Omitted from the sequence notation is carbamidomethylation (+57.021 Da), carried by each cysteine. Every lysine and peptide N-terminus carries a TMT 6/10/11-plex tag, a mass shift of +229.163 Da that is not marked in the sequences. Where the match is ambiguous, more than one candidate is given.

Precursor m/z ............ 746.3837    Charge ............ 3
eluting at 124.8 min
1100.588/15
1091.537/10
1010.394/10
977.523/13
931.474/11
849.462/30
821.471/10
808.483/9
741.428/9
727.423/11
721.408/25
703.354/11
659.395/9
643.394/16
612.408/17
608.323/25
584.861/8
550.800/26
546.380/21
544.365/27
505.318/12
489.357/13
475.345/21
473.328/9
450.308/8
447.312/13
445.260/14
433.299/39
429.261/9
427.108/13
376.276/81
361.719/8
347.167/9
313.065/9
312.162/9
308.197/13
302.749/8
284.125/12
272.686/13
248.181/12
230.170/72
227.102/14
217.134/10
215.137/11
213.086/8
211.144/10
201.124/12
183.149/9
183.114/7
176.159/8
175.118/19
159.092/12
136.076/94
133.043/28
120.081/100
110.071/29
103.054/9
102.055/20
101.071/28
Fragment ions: none
Candidate: no reliable match

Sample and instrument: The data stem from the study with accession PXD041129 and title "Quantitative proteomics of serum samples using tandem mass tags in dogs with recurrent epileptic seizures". The specimen is from Canis lupus. Sample conditions: material: serum. Digestion enzyme: trypsin. Spectrometer: Q Exactive.